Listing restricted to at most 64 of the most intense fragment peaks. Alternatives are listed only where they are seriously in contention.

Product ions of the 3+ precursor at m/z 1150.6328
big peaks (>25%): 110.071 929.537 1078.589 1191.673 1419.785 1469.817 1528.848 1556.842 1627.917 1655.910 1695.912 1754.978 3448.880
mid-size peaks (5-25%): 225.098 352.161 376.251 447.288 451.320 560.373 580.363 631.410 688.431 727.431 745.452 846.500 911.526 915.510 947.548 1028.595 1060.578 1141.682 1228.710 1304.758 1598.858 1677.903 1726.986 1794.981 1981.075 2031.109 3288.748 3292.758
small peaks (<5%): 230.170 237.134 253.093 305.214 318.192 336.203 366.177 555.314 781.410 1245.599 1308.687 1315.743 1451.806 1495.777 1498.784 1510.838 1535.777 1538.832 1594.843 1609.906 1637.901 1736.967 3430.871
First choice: [TMTpro]-AALAGGTTMIIDHVVPEPGSSLLTSFEK[TMTpro]
Conf.: very strong
Molecular formula: C142[13C]14H255N33[15N]4O47S
Share of listed intensity explained: 89%
From protein: Dihydropyrimidinase-related protein 1 (Crmp1, Q62950)
Protein's organism: Rattus norvegicus
Order not fixed by the main ion series: P18-G19, T24-S25
Matched peaks: 110.071 -> Imm-H, 225.098 -> internal DH-CO, 237.134 -> internal HV, 253.093 -> internal DH, 305.214 -> whole tag, 336.203 -> internal HVV, 352.161 -> internal DHV, 366.177 -> internal IDH, 376.251 -> b1, 447.288 -> b2, 451.320 -> y1, 555.314 -> internal PGSSLL, 560.373 -> b3, 580.363 -> y2, 631.410 -> b4, 688.431 -> b5, 727.431 -> y3, 745.452 -> b6, 846.500 -> b7, 915.510 -> y5, 929.537 -> b8-H2O, 947.548 -> b8, 1028.595 -> y6, 1060.578 -> b9-H2O, 1078.589 -> b9, 1141.682 -> y7, 1191.673 -> b10, 1228.710 -> y8, 1304.758 -> b11, 1315.743 -> y9, 1419.785 -> b12, 1451.806 -> y11-H2O, 1469.817 -> y11, 1528.848 -> a13, 1538.832 -> b13-H2O, 1556.842 -> b13, 1598.858 -> y12, 1627.917 -> a14, 1637.901 -> b14-H2O, 1655.910 -> b14, 1677.903 -> y13-H2O, 1695.912 -> y13, 1726.986 -> a15, 1736.967 -> b15-H2O, 1754.978 -> b15, 1794.981 -> y14, 1981.075 -> b17, 2031.109 -> y16

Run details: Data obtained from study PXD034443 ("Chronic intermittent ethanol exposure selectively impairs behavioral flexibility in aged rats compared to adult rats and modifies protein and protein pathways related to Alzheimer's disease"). The specimen is from Rattus norvegicus. The sample: material: hippocampus; time: aged (70 weeks old at start); tmt mix: ethanol gavage and water gavage rats; fraction: 8. The digestion used trypsin. The peptides were measured on Q Exactive HF.